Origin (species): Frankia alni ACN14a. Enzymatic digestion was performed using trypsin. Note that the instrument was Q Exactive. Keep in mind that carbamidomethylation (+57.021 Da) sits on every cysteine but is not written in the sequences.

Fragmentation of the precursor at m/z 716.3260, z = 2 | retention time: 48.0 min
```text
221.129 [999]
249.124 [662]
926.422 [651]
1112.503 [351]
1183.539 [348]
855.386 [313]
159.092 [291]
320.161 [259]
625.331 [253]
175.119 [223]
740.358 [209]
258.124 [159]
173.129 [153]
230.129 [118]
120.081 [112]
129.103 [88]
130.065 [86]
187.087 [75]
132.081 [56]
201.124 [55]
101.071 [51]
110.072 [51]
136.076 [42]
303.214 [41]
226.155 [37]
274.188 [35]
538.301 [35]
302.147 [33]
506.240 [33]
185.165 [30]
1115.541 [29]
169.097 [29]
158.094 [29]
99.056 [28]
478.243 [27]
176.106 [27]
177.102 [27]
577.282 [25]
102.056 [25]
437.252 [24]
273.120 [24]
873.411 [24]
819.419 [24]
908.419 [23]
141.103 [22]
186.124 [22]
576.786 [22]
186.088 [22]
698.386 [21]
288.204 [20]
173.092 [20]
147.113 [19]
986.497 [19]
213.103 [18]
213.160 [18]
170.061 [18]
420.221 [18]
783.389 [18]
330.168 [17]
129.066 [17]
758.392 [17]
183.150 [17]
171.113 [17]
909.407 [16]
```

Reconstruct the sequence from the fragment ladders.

A neutral mass of 1430.637 Da follows from the precursor at m/z 716.3260 with charge 2+.

The y series goes from the C-terminus, and its starting value is water plus a proton (19.018):
y1 175.119: +156.101 = R
y2 274.188: +99.069 = V
y3 437.252: +163.064 = Y
y4 538.301: +101.049 = T
y5 625.331: +87.030 = S
y6 740.358: +115.027 = D
y7 855.386: +115.028 = D
y8 926.422: +71.036 = A
y9 1112.503: +186.081 = W
y10 1183.539: +71.036 = A
MH+ minus the last y ion: 248.11 = a gap that may be F + T (this step gives no order)

b ladder (N-terminus first), start = proton (1.007):
b2 249.124: +248.117 = a gap that may be F + T (this step gives no order)
b3 320.161: +71.037 = A
b4 506.240: +186.079 = W
b5 577.282: +71.042 = A

Putting the steps together: (248.117 Da)AWADDSTYVR. This is not a full sequence.

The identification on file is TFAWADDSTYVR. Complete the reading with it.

Gap 248.117 -> TF (248.116)
The peptide's calculated mass is 1430.647 Da.

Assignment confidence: strong
Ions assigned: 120.081 immonium F, 136.076 immonium Y, 158.094 y1-NH3, 159.092 immonium W, 175.119 y1, 221.129 a2, 230.129 int(AW-CO), 249.124 b2, 258.124 int(AW), 274.188 y2, 302.147 b3-H2O, 320.161 b3, 420.221 y3-NH3, 437.252 y3, 478.243 a4, 506.240 b4, 538.301 y4, 577.282 b5, 625.331 y5, 740.358 y6, 855.386 y7, 908.419 y8-H2O, 926.422 y8, 1112.503 y9, 1183.539 y10